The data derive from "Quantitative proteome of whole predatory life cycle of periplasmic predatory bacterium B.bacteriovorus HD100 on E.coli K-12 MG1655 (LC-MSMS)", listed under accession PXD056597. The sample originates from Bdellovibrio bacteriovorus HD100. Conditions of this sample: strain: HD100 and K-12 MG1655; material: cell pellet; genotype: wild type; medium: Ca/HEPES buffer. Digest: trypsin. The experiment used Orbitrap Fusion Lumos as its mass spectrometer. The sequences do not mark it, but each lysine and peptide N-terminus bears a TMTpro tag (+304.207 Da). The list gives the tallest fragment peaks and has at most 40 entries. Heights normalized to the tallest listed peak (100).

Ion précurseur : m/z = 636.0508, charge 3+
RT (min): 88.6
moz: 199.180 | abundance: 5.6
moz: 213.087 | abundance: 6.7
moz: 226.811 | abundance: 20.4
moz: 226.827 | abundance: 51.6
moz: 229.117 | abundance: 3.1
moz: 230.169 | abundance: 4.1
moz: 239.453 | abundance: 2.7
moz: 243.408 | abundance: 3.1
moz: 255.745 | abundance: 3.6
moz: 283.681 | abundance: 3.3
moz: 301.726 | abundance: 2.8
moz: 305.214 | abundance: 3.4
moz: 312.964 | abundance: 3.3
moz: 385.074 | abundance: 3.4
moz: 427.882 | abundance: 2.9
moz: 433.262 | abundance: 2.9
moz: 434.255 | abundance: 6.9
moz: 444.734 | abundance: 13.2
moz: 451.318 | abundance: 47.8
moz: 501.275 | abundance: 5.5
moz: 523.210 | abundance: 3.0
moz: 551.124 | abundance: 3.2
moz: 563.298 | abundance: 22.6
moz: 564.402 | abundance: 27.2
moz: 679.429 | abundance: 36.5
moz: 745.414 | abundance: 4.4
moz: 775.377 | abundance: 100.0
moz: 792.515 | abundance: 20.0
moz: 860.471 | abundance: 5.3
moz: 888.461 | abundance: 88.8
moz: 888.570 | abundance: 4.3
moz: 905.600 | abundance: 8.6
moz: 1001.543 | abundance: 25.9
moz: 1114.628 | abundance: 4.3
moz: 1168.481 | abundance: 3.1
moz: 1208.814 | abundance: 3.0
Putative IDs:
1) EEPDIILLDLK: near certain
Calculated mass: 1905.1320 Da | Mass error: -0.7 ppm | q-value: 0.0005 | Species: Bdellovibrio bacteriovorus | Precursor neutral mass: 1905.131 Da | Stretches of unproven order: P3-D4
Fragment assignments: int(PD) (213.087); int(DI) (229.117); cleaved tag (305.214); b1 (434.255); y1 (451.318); b2 (563.298); y2 (564.402); y3 (679.429); b4 (775.377); y4 (792.515); a5 (860.471); b5 (888.461); y5-NH3 (888.570); y5 (905.600); b6 (1001.543); b7 (1114.628)